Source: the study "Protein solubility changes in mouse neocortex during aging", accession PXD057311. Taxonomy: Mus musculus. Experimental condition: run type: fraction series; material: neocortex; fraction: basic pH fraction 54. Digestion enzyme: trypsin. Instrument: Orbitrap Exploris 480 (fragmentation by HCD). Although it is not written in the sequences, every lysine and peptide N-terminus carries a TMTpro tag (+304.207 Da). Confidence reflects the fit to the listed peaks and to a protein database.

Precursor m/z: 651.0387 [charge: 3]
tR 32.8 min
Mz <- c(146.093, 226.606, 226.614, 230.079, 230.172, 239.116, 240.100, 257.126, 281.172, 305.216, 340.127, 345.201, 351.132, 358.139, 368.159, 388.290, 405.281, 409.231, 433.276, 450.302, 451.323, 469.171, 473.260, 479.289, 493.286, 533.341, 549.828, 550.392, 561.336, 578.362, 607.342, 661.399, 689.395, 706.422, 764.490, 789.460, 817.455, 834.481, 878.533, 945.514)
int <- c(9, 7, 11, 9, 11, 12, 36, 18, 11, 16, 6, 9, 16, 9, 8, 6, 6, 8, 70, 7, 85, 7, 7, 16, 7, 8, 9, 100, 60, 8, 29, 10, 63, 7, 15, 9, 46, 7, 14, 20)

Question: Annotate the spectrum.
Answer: y1 (451.323) | y2 (550.392) | y4 (764.490) | y5 (878.533) | b1 (433.276) | b2 (561.336) | b3 (689.395) | b4 (817.455) | b5 (945.514) | a1 (405.281) | a2 (533.341) | a3 (661.399) | a4 (789.460) | int. ND (230.079) | int. QQ (257.126) | int. QND (358.139) | whole tag (305.216)

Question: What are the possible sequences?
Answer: QQQQQQNDVVK - confident